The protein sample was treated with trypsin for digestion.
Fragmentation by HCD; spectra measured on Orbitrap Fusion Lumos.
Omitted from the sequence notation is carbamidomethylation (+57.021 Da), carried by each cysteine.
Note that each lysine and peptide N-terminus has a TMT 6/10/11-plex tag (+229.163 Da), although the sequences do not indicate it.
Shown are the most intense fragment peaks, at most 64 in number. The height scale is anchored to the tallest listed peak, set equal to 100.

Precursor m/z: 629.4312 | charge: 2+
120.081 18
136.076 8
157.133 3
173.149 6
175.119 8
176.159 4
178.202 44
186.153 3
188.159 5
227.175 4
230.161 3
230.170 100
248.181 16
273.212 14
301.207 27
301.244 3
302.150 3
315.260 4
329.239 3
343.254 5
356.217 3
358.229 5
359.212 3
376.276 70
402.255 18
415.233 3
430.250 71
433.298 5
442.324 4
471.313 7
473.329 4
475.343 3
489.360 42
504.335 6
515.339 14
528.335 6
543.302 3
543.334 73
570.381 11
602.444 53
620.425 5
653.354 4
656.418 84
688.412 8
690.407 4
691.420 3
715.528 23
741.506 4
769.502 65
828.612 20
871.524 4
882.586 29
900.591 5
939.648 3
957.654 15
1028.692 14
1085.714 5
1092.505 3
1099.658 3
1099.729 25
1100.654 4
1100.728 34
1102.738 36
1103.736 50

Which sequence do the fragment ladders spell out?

Since the precursor at m/z 629.4312 has charge 2+, its neutral mass is 1256.848 Da.

y series | from C-terminus | start H2O + H+ (19.018):
y1 376.276: +357.258 = K(+229.16)
y2 489.360: +113.084 = L/I
y3 602.444: +113.084 = L/I
y4 715.528: +113.084 = L/I
y5 828.612: +113.084 = L/I
y6 957.654: +129.042 = E
Delta mass, final y ion to intact peptide (MH+): 300.20 = A with the terminal +229.16

b-ion ladder, read starting at the N-terminus, from a single proton (1.007):
b1 301.207: +300.200 = A with the terminal +229.16
b2 430.250: +129.043 = E
b3 543.334: +113.084 = L/I
b4 656.418: +113.084 = L/I
b5 769.502: +113.084 = L/I
b6 882.586: +113.084 = L/I
From the final b ion to the full peptide (MH+, water subtracted): 357.26 = K(+229.16)

For the matched peptide, AELILLK, the calculated mass is 1256.847 Da. Telling L from I takes more than these masses.

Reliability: probable
Alternatives: AELLILK, unlikely
Assigned peaks, taking the likeliest candidate: 227.175 -> internal LI; 230.170 -> whole tag; 273.212 -> a1; 301.207 -> b1; 356.217 -> internal ELI; 376.276 -> y1; 402.255 -> a2; 430.250 -> b2; 489.360 -> y2; 515.339 -> a3; 543.334 -> b3; 602.444 -> y3; 620.425 -> parent-H2O^2+; 656.418 -> b4; 715.528 -> y4; 741.506 -> a5; 769.502 -> b5; 828.612 -> y5; 882.586 -> b6; 939.648 -> y6-H2O; 957.654 -> y6